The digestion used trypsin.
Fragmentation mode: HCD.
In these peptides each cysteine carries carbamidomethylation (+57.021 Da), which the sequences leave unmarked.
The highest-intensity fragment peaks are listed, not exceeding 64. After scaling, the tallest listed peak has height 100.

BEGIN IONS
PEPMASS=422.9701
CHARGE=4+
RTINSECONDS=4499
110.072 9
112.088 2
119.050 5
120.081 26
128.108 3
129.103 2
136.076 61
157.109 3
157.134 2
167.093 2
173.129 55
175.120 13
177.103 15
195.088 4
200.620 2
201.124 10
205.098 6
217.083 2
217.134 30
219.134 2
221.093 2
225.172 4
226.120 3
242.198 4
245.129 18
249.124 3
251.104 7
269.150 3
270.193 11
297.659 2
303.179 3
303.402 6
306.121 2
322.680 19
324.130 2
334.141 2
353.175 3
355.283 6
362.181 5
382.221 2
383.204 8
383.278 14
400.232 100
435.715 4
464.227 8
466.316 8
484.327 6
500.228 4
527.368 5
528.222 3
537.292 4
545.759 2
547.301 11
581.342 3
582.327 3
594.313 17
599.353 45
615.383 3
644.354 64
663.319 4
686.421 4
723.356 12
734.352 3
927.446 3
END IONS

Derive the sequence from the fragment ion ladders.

Precursor m/z 422.9701, charge 4+, neutral mass 1687.851 Da.

y series, C-terminal residue first, counted from water plus a proton (19.018):
y1 175.120: +156.102 = R
y2 303.179: +128.059 = Q
y3 400.232: +97.053 = P
y4 537.292: +137.060 = H
y5 594.313: +57.021 = G
y6 723.356: +129.043 = E
y8 927.446: +204.090 = a gap that could be F + G
Subtract the last y ion from the whole peptide (MH+): 761.41 = an unassigned stretch

b ladder as read from the N-terminus, with a proton (1.007) as the base:
b2 270.193: +269.186 = a gap that could be L/I + R
b3 383.278: +113.085 = L/I
b4 484.327: +101.049 = T
b5 599.353: +115.026 = D

From b 599.353, y 927.446 and the neutral mass: 163.07 = Y

From these steps alone: [269.186 Da]LTDY[204.090 Da]EGHPQR. L stands for leucine or isoleucine, which have the same mass.

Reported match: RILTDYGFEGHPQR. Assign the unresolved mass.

RI accounts for the 269.186 gap (calc. 269.185).
GF accounts for the 204.090 gap (calc. 204.090).
The whole peptide comes to 1687.843 Da, against 1687.851 measured.

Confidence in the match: 0.99
Matched peaks:
  110.072 immonium H
  112.088 immonium R-NH3
  120.081 immonium F
  136.076 immonium Y
  157.109 y1-H2O
  167.093 internal-GH-CO
  175.120 y1
  177.103 internal-GF-CO
  195.088 internal-GH
  200.620 y3²⁺
  205.098 internal-GF
  217.083 internal-TD
  221.093 internal-YG
  226.120 internal-PQ
  242.198 a2
  269.150 y4²⁺
  270.193 b2
  297.659 y5²⁺
  303.179 y2
  306.121 internal-EGH-H2O
  324.130 internal-EGH
  334.141 internal-GFE
  353.175 y6-H2O²⁺
  355.283 a3
  362.181 y6²⁺
  382.221 y3-H2O
  383.204 y3-NH3
  383.278 b3
  400.232 y3
  435.715 y7²⁺
  464.227 y8²⁺
  466.316 b4-H2O
  484.327 b4
  537.292 y4
  545.759 y9²⁺
  581.342 b5-H2O
  582.327 b5-NH3
  594.313 y5
  599.353 b5
  723.356 y6
  927.446 y8